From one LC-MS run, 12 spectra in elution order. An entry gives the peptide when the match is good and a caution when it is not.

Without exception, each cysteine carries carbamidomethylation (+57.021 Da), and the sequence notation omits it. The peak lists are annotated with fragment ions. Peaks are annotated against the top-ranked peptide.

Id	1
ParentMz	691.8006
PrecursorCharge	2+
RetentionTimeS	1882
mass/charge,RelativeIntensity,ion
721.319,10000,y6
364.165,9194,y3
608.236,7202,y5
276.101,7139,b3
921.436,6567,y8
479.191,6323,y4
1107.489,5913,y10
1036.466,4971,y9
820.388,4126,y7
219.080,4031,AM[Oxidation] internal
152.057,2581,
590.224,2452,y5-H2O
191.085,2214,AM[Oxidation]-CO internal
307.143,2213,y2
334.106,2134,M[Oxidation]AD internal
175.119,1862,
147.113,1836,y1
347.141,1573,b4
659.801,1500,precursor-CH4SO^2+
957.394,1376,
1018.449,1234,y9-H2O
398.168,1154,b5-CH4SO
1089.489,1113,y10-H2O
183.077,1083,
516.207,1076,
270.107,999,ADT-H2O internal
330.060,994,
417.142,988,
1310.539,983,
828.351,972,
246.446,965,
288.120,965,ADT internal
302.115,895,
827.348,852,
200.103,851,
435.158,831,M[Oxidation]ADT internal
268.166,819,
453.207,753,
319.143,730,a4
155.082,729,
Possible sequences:
#1 GAM[Oxidation]ADTVIEDGCK - firm
Modified residues: oxidation on M3 | Mass error: +0.9 ppm | Residues the ladder does not order: G1-M3

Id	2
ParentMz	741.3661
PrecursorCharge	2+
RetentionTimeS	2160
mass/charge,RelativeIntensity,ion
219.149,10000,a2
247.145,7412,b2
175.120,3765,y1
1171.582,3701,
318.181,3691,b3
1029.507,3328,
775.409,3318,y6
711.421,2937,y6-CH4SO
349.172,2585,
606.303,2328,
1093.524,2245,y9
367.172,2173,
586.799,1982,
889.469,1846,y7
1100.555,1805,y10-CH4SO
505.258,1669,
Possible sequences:
#1 FVAAGM[Oxidation]NPM[Oxidation]DLKR - firm
Modified residues: oxidation on M6 and oxidation on M9 | Mass error: +0.7 ppm | Residues the ladder does not order: F1-V2, G5-M6, P8-K12

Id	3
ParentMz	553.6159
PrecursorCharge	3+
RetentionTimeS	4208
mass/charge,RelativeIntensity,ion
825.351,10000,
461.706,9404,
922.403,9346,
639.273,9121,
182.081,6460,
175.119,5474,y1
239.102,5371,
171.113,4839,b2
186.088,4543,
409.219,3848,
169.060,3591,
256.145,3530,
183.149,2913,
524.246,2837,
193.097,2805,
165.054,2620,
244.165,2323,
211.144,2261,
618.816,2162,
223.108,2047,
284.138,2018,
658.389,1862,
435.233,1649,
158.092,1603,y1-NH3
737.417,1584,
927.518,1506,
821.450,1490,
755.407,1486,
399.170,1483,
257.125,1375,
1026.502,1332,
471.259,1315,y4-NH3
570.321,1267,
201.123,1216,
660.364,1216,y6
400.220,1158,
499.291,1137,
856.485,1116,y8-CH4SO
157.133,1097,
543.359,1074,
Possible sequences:
#1 LGCLSHAM[Oxidation]LTAEAIR - tentative
Probable co-eluting peptide: ANPWDDFSR (2+, m/z 554.25): b2 = 186.088; y3 = 409.219; y4 = 524.246; y5 = 639.273; y6 = 825.351; y7 = 922.403

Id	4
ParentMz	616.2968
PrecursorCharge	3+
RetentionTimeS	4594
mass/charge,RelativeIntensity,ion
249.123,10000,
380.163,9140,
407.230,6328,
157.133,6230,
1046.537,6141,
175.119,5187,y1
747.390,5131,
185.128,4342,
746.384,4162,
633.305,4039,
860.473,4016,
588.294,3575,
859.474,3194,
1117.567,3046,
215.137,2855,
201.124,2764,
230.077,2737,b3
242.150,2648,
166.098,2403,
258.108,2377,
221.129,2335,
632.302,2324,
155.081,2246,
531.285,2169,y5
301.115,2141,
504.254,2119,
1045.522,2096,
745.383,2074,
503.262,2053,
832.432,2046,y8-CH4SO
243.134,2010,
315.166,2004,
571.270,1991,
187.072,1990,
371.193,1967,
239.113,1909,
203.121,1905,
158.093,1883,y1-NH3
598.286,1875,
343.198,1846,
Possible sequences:
#1 GGDIVGDHTVM[Oxidation]FAGIGER - tentative
Probable co-eluting peptide: LAGELLEAAEGR (2+, m/z 614.83): b2 = 185.128; b3 = 242.150; b4 = 371.193; y6 = 632.302; y7 = 745.383

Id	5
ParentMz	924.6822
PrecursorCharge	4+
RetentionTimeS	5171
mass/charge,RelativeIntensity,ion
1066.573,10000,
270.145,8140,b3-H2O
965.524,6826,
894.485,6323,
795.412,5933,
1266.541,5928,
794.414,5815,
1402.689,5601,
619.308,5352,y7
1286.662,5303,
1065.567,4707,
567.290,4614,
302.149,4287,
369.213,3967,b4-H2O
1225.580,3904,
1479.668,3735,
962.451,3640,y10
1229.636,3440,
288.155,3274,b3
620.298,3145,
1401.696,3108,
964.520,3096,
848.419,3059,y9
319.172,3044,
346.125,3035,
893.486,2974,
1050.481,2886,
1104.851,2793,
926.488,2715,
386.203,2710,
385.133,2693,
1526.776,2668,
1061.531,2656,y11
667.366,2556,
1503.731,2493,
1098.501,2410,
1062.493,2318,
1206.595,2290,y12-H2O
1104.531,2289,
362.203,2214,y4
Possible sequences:
#1 SLSVYYYTDGRDDVVADNHSTIYVNTQGAEGSAK - tentative

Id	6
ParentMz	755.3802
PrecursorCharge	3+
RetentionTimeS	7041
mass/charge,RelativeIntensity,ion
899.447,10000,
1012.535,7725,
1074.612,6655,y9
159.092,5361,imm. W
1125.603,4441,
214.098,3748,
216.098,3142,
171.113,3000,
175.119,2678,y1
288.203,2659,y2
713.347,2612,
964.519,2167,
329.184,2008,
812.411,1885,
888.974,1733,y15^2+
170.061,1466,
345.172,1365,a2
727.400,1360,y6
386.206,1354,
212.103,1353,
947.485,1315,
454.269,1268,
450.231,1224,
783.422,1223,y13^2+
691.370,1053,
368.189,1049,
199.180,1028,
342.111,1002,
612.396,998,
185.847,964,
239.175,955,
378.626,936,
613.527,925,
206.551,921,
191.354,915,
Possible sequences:
#1 WWDPNSEFKPLHDLNPLR - good
Modified residues: none | Mass error: +0.6 ppm | Residues the ladder does not order: W1-D3, P4-N5, S6-K9, P10-H12, D13-P16

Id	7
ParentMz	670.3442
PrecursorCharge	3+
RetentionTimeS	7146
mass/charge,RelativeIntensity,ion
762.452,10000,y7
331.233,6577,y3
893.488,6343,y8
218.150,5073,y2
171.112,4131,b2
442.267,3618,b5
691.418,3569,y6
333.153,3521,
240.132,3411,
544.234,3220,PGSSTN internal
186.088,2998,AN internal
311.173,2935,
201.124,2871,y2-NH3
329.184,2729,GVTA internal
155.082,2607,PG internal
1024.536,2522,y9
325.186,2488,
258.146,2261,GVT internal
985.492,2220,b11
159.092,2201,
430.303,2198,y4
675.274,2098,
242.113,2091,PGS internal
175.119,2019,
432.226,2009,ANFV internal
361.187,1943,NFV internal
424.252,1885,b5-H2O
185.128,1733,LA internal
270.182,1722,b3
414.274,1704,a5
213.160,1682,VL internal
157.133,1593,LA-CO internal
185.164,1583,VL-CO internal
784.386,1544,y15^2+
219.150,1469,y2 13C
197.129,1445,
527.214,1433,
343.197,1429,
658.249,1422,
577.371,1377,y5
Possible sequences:
#1 IGVTAPGSSTNMMANFVLAK - firm
Modified residues: none | Mass error: -0.7 ppm | Residues the ladder does not order: I1-G2, T4-A5, P6-N11, A19-K20

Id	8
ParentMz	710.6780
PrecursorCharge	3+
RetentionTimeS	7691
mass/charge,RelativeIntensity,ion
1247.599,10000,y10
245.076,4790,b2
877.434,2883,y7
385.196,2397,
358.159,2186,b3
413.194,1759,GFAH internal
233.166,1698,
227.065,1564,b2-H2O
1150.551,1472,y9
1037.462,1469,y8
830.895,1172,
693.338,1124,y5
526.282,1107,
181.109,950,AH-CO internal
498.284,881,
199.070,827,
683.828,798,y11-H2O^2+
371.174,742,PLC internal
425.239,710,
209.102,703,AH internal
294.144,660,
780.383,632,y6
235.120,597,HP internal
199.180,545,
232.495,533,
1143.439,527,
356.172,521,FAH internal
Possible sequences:
#1 EDLIGFAHPLCPSAFNWR - good
Modified residues: only the fixed ones | Mass error: -1.5 ppm | Residues the ladder does not order: E1-D2, I4-H8, A14-R18

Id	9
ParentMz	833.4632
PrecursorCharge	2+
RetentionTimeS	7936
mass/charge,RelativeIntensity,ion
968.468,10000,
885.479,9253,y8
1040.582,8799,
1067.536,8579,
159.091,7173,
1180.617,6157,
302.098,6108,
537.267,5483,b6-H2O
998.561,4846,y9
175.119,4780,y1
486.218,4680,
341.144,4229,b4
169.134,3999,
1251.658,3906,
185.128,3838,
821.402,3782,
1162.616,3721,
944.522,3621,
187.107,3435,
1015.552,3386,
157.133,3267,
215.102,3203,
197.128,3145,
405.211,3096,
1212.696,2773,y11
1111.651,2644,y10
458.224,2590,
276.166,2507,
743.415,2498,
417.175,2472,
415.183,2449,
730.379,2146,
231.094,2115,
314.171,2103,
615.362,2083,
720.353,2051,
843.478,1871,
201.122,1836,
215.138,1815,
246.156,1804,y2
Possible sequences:
#1 [Gln->pyro-Glu]-QASALTILPNVTVEAR - good
Modified residues: cyclisation to pyroglutamate on the N-terminus | Mass error: +1.3 ppm | Residues the ladder does not order: Q1-A4, P9-E14
Probable co-eluting peptide: DVVQQATQQLAEFPTVQALQQR (3+, m/z 833.44): b2 = 215.102; b3 = 314.171; y5 = 615.362; y6 = 743.415; y9 = 1040.582

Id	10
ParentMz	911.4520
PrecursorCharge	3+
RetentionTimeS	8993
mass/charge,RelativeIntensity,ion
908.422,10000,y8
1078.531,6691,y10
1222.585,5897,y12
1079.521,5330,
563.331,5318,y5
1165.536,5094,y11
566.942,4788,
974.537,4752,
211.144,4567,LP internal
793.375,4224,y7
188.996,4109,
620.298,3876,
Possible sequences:
#1 KLLPFVDMAYQGFGSGLDDDAFAVR - good
Modified residues: none | Mass error: +0.9 ppm | Residues the ladder does not order: K1-F13, G16-L17, A21-R25

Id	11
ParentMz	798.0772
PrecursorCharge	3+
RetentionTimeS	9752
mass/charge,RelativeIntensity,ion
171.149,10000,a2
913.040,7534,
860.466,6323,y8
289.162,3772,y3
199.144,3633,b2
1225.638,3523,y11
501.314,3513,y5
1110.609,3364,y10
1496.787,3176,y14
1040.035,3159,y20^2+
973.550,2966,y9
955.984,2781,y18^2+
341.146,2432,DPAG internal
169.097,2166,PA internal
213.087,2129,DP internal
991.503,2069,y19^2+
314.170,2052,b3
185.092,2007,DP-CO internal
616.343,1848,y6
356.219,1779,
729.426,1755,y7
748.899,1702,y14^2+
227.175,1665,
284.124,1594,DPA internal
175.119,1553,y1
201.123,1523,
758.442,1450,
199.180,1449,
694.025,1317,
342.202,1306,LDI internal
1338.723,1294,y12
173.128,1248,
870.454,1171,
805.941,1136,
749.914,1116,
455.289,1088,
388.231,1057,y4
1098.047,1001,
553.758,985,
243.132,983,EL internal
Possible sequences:
#1 VVDPAGDELGTIDHIMLDIVGGR - firm
Modified residues: none | Mass error: -0.3 ppm | Residues the ladder does not order: G6-L9, G10-T11

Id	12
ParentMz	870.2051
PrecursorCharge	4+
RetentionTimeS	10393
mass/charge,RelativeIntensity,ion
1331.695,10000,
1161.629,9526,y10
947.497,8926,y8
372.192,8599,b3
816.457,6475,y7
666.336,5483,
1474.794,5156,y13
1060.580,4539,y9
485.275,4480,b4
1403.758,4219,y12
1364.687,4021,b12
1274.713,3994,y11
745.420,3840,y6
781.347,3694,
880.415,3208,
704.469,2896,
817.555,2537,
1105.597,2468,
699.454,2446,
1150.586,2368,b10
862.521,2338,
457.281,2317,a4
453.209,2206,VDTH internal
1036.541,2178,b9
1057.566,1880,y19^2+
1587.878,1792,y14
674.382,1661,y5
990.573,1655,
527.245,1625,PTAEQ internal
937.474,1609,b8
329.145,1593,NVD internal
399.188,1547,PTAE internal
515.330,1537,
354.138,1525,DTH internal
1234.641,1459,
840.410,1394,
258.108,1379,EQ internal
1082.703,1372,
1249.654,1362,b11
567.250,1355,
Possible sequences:
#1 [Gln->pyro-Glu]-QIFLVDTHVNVDPTAEQLAEITIMAAEELKR - firm
Modified residues: cyclisation to pyroglutamate on the N-terminus | Mass error: +1.5 ppm | Residues the ladder does not order: Q1-F3, V5-H8, P13-Q17, E27-R31

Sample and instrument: Taxon: Cupriavidus metallidurans CH34. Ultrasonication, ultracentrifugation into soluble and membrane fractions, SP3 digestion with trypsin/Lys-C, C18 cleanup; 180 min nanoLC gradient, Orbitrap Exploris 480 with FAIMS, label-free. Sample details: medium: Tris-buffered mineral salt medium with sodium gluconate. Proteins were cut into peptides with trypsin. Which instrument and fragmentation? Orbitrap Exploris 480 and HCD.